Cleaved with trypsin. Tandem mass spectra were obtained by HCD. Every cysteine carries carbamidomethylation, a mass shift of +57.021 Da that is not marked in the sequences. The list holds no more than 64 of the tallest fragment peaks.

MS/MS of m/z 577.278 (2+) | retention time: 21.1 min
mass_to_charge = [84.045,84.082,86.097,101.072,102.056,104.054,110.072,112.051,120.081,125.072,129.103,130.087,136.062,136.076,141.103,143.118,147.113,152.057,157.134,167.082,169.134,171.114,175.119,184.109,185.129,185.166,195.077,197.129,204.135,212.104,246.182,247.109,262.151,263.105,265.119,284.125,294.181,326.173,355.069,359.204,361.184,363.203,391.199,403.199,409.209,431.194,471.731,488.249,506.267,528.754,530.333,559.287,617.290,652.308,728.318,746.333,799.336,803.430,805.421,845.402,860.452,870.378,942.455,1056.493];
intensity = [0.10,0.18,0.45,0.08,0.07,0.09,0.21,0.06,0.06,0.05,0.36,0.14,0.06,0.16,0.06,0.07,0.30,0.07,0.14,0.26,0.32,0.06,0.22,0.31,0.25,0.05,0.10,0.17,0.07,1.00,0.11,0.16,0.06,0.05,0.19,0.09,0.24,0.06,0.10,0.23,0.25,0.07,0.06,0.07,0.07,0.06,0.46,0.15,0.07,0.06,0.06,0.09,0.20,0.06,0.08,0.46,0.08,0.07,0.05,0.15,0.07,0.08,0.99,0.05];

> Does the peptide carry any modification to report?
No, none to report.

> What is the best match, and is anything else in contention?
PNPVEEEPSR (confidence 0.99)

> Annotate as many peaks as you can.
imm(E-H2O)	84.045
imm(E)	102.056
int. PV-CO	169.134
y1	175.119
a2	184.109
b2-NH3	195.077
int. PV	197.129
b2	212.104
y2	262.151
int. PVE	326.173
y3	359.204
b4-NH3	391.199
y8²⁺	471.731
y4	488.249
y9²⁺	528.754
y5	617.290
y6-H2O	728.318
y6	746.333
y7	845.402
y8	942.455
y9	1056.493